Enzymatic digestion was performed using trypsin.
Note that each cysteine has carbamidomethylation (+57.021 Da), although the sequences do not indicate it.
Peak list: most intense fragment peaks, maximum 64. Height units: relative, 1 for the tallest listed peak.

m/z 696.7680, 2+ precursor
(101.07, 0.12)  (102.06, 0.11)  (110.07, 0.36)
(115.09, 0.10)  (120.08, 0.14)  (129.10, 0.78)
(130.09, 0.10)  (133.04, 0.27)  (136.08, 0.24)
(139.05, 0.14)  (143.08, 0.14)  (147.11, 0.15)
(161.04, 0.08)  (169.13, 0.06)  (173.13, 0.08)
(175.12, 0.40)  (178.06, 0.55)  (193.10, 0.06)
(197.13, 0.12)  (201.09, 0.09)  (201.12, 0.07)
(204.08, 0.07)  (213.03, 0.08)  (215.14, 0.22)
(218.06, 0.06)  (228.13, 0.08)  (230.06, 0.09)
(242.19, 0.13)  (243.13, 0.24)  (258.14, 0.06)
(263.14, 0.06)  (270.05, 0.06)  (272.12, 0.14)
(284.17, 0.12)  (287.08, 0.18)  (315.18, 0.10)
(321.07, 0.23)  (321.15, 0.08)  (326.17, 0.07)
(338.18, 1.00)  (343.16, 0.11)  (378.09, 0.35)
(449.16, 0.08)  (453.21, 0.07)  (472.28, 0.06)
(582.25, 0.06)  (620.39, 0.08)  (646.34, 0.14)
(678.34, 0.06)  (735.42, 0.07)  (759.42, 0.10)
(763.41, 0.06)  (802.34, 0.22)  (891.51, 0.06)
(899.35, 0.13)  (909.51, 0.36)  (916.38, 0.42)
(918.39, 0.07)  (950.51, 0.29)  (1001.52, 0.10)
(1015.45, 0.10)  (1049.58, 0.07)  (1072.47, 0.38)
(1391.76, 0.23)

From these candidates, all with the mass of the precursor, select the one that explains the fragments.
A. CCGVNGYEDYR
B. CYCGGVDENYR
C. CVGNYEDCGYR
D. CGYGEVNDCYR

Pick A, CCGVNGYEDYR.

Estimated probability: 0.99
Peak labels: 338.18 (y2); 916.38 (y7); 175.12 (y1); 1072.47 (y9); 378.09 (b3); 133.04 (a1); 136.08 (imm(Y)); 321.07 (b2); 802.34 (y6); 899.35 (y7-NH3); 102.06 (imm(E)); 1015.45 (y8); 321.15 (y2-NH3); 453.21 (y3); 582.25 (y4)
Likely also present: AAEAVSQDFIGKR, 2+, precursor 696.37. Ions: 143.08 (b2); 272.12 (b3); 343.16 (b4); 620.39 (y5); 735.42 (y6); 950.51 (y8); 1049.58 (y9)